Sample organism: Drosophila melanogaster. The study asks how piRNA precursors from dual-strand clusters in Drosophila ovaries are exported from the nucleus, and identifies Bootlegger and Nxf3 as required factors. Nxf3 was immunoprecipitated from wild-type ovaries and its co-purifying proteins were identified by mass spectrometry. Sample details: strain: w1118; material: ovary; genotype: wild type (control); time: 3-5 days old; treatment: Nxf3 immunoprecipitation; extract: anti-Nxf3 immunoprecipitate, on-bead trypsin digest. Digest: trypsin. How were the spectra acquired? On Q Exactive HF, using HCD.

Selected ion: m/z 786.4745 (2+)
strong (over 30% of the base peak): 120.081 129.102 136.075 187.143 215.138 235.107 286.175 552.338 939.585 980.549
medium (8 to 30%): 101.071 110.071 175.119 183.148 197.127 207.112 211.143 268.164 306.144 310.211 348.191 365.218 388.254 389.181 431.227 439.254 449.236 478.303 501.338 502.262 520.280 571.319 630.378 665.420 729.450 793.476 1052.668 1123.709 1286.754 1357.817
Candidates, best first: {"TLAYALPLVELLQK": 0.99}
Formula: C75H126N16O20; Monoisotopic mass: 1570.9334 Da; Mass error: +0.6 ppm; Matched intensity: 83%; Bond coverage: 9 of 13; Measured neutral mass: 1570.934 Da; Stretches of unproven order: T1-L2, P7-L8, L12-K14
Fragment ions:
101.071	Imm-Q
129.102	y1-18
136.075	Imm-Y
183.148	LP-28 internal
187.143	a2
197.127	b2-18
207.112	AY-28 internal
211.143	LP internal
215.138	b2
235.107	AY internal
268.164	b3-18
286.175	b3
306.144	AYA internal
310.211	PLV internal
348.191	LAY internal
388.254	y3
431.227	b4-18
439.254	PLVE internal
449.236	b4
501.338	y4
502.262	b5-18
520.280	b5
552.338	PLVEL internal
630.378	y5
665.420	PLVELL internal
729.450	y6
939.585	y8
1052.668	y9
1123.709	y10
1286.754	y11
1357.817	y12